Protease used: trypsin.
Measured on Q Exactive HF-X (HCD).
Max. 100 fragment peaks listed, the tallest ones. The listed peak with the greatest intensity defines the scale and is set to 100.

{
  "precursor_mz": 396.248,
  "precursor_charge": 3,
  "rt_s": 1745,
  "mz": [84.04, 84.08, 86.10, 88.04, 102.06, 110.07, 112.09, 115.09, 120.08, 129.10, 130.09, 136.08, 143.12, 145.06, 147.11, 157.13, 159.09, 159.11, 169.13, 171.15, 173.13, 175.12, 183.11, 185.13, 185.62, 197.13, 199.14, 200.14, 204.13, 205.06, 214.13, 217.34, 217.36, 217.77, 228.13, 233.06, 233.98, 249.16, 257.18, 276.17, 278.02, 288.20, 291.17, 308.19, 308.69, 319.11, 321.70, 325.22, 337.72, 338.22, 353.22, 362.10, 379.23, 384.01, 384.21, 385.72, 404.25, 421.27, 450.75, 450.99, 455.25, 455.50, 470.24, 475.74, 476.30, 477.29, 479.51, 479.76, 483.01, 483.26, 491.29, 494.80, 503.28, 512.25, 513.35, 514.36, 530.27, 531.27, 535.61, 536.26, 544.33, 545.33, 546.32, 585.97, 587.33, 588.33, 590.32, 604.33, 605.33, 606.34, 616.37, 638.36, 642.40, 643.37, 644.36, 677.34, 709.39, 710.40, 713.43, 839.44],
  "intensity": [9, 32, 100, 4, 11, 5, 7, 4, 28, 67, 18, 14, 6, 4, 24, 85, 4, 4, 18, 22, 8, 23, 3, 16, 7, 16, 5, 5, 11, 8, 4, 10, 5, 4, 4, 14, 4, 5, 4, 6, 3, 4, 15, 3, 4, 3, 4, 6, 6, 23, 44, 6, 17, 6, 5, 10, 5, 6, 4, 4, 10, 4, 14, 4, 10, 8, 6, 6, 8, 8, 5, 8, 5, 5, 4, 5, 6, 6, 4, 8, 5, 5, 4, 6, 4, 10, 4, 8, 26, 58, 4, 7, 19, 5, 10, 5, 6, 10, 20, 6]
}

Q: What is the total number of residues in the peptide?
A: Residues: 10.

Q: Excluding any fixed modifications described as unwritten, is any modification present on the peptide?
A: No, none to report.

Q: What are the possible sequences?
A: VVFKAPIREK
Reliability: secure

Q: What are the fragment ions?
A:
ion	m/z
immonium E-H2O	84.04
immonium K-NH3	84.08
immonium L/I	86.10
immonium E	102.06
immonium R-NH3	112.09
immonium F	120.08
y_1-H2O	129.10
y_1-NH3	130.09
y_1	147.11
a_2	171.15
b_2	199.14
b_6^2	321.70
y_7^2	421.27
y_8^2	494.80
y_9^2	544.33
b_6	642.40
y_6	713.43

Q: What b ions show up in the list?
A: b2 and b6.